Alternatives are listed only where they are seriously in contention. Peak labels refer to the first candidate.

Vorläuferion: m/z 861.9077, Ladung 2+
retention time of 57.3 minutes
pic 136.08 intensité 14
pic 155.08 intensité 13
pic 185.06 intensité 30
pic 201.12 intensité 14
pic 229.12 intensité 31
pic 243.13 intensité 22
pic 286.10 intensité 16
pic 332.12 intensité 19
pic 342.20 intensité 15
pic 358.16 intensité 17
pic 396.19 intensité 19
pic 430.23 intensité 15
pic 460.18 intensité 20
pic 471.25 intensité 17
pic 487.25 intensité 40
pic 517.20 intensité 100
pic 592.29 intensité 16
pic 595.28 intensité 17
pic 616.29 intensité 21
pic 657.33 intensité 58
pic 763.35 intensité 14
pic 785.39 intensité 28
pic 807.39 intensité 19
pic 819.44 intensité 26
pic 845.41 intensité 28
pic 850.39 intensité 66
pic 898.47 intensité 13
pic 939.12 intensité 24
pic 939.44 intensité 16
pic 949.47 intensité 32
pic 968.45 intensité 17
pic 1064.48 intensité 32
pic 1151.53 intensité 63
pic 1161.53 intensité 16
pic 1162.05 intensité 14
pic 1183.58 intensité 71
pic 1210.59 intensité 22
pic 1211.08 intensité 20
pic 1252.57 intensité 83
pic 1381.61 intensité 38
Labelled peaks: 430.23 y4, 487.25 y5, 616.29 y6, 763.35 y7, 850.39 y8, 949.47 y9, 1064.48 y10, 1151.53 y11, 1252.57 y12, 1381.61 y13, 229.12 b2, 342.20 b3, 471.25 b4, 201.12 a2, 155.08 int GP, 243.13 int IE, 358.16 int DIE
Plausible peptides: {"LDIETSDVSFEGPEGK": "firm"}
Mass error: +0.7 ppm
Matched intensity: 46%
Protein match: AHNAK nucleoprotein (Ahnak, A0ABK0LFP9)
Species: Rattus norvegicus
Measured neutral mass: 1721.801 Da

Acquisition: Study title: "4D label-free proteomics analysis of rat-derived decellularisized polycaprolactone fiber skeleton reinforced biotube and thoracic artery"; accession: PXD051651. The biological material was derived from Rattus norvegicus. Sample details: material: decellularized polycaprolactone fiber reinforced biotube. Peptides were produced with trypsin as the protease. These are HCD spectra acquired on Orbitrap Fusion.